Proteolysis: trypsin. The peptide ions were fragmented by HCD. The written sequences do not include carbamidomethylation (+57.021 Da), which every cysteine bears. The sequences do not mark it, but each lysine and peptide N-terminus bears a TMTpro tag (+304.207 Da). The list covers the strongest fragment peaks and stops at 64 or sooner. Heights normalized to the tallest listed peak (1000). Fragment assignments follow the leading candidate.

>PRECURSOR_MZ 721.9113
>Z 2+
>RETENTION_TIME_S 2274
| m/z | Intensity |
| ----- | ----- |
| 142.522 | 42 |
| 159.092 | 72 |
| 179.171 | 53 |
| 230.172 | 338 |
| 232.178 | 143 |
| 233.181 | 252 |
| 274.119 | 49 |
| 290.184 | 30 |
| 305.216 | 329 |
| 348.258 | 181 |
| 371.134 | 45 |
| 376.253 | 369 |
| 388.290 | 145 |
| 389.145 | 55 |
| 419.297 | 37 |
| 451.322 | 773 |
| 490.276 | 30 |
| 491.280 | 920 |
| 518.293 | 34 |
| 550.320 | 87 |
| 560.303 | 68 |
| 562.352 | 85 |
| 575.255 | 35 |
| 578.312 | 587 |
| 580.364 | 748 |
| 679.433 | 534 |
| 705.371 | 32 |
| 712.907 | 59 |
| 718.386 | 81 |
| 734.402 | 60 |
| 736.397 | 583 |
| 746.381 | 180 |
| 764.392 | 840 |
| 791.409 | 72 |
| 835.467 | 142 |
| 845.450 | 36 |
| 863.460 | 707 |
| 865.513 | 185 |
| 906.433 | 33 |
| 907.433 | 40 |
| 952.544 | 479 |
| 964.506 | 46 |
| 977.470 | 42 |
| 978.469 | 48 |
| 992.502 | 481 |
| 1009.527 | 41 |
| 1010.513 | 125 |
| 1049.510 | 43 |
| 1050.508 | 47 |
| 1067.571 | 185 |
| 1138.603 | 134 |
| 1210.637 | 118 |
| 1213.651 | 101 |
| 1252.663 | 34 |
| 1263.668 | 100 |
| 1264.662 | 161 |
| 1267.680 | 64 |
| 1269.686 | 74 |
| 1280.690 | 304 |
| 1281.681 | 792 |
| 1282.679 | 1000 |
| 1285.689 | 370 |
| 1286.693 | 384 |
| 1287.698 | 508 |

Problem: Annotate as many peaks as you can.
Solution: y1 +K (451.322), y2 +E (580.364), y3 +V (679.433), y4 +W (865.513), y5 +S (952.544), y6 +D (1067.571), b1 +A (376.253), b2 +D (491.280), b3 +S (578.312), b4 +W (764.392), b5 +V (863.460), b6 +E (992.502), y2-H2O (562.352), b3-H2O (560.303), b4-H2O (746.381), b5-H2O (845.450), a1 (348.258), a3 (550.320), a4 (736.397), a5 (835.467), a6 (964.506), precursor-H2O 2+ (712.907), SW internal (274.119), DSW-H2O internal (371.134), DSW internal (389.145), immonium W (159.092), whole tag (305.216)

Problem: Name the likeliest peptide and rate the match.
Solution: ADSWVEK - 99%

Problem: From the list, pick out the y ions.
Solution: y1, y2, y3, y4, y5 and y6.

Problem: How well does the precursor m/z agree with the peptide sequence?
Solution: Calculated m/z 721.9104 implies an error of +1.3 ppm.

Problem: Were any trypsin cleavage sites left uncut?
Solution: Missed cleavages: none.

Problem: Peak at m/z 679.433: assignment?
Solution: m/z 679.433: y3, the last 3 residues (VEK), charge 1+.